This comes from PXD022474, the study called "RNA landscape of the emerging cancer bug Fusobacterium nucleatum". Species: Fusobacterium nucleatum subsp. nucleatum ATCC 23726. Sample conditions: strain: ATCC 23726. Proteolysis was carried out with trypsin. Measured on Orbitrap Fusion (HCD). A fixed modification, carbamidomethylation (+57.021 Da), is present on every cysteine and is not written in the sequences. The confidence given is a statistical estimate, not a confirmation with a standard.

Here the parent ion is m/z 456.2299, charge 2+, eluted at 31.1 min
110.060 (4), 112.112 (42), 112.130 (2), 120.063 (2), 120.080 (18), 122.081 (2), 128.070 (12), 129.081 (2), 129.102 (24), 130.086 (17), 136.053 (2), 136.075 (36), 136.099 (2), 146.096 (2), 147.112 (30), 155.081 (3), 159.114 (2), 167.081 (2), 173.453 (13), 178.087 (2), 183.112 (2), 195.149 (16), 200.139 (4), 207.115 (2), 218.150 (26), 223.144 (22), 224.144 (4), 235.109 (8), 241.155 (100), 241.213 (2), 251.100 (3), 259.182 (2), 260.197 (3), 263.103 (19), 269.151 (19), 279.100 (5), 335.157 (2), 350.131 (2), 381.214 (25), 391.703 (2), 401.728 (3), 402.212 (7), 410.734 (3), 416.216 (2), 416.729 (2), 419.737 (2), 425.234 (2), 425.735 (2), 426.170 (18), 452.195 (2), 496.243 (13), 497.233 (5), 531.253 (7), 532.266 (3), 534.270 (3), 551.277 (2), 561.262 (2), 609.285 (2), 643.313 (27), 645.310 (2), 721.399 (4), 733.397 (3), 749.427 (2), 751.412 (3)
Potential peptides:
1. (+26)-EIFDYAK (90%)
Cleavages seen: 5 of 6 | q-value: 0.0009 | Organism: Fusobacterium nucleatum | Neutral mass: 910.445 Da
Peak identities: 120.080 -> Imm-F; 128.070 -> a1; 129.102 -> y1-H2O; 130.086 -> y1-NH3; 136.075 -> Imm-Y; 147.112 -> y1; 200.139 -> y2-H2O; 207.115 -> internal YA-CO; 218.150 -> y2; 235.109 -> internal YA; 241.155 -> a2; 263.103 -> internal FD; 269.151 -> b2; 279.100 -> internal DY; 381.214 -> y3; 416.216 -> b3; 426.170 -> internal FDY; 496.243 -> y4; 531.253 -> b4; 643.313 -> y5